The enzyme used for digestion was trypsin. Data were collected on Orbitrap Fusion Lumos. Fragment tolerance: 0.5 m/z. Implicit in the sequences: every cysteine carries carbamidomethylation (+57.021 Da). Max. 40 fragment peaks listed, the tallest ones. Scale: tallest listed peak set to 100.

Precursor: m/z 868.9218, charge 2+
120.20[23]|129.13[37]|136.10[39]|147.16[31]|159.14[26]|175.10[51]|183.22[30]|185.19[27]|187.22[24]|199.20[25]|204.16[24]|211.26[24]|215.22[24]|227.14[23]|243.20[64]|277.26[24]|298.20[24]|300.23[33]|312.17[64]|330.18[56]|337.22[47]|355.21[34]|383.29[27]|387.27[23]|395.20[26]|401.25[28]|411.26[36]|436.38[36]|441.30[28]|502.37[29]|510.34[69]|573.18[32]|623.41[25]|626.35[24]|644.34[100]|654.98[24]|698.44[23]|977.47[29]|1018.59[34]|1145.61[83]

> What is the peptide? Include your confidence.
LESVYPAGFEPLDDGK (confident, 99%)

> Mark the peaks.
120.20 F immonium, 129.13 y1-18, 136.10 Y immonium, 147.16 y1, 187.22 y2-17, 204.16 y2, 215.22 a2, 243.20 b2, 312.17 b3-18, 330.18 b3, 401.25 a4, 411.26 b4-18, 573.18 y11^2, 626.35 y6-18, 644.34 y6, 654.98 y12^2, 977.47 y9, 1145.61 y11

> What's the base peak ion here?
That peak, m/z 644.34, is y6: the last 6 residues (PLDDGK), charge 1+.

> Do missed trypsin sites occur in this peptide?
No, none.

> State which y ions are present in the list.
y1, y2, y6, y9, y11 and y12.

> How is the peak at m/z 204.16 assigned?
Peak m/z 204.16 -> y2: the last 2 residues (GK), charge 1+.